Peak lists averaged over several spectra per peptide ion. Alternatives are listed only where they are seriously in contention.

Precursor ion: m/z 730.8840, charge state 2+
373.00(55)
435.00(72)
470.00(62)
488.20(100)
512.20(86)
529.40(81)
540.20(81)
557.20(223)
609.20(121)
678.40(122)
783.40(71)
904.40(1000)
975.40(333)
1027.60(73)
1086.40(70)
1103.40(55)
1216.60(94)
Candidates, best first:
  LMLQAPEPFTWK	secure
Bonds covered: 6 of 11
Residues whose order the peaks leave open: L1-M2, P6-E7, P8-F9, T10-K12
Fragment annotation:
- 488.20: y8 2+
- 529.40: a5
- 540.20: b5-NH3
- 557.20: b5
- 609.20: y10 2+
- 678.40: y5
- 783.40: b7
- 904.40: y7
- 975.40: y8
- 1027.60: b9
- 1086.40: y9-NH3
- 1103.40: y9
- 1216.60: y10

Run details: Organism: Danio rerio. The spectra were recorded with CID fragmentation. Fragments were measured at unit resolution, so match them within 0.5 m/z.